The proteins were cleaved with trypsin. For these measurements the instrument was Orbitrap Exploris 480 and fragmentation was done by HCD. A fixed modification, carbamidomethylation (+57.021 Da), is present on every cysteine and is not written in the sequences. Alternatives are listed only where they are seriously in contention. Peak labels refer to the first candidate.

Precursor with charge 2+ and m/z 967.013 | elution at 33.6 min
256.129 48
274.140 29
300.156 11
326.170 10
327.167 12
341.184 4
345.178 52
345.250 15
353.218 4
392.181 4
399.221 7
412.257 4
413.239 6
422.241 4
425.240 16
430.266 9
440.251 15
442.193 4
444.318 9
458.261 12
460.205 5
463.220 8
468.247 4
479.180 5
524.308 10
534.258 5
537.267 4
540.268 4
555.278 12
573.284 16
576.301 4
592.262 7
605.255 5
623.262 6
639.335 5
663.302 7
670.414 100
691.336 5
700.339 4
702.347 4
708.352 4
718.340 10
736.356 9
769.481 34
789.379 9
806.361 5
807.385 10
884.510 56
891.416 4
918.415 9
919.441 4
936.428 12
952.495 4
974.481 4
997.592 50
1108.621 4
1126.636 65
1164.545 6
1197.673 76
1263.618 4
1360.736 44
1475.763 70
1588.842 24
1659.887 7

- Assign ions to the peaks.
  b3-H2O 256.129 | b3 274.140 | ALD internal 300.156 | VPE internal 326.170 | b4-H2O 327.167 | b4 345.178 | y3 345.250 | LDY internal 392.181 | VALD internal 399.221 | IDVP internal 425.240 | a5 430.266 | b5-H2O 440.251 | y4 444.318 | b5 458.261 | ALDY internal 463.220 | DYAE internal 479.180 | PEVVV internal 524.308 | b6-H2O 555.278 | b6 573.284 | y6 670.414 | a7 708.352 | b7-H2O 718.340 | b7 736.356 | y7 769.481 | b8-H2O 789.379 | b8 807.385 | y8 884.510 | b9-H2O 918.415 | b9 936.428 | y9 997.592 | y10-H2O 1108.621 | y10 1126.636 | b11 1164.545 | y11 1197.673 | b12 1263.618 | y12 1360.736 | y13 1475.763 | y14 1588.842 | y15 1659.887

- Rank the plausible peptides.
  SSVALDYAEIDVPEVVVK [99%]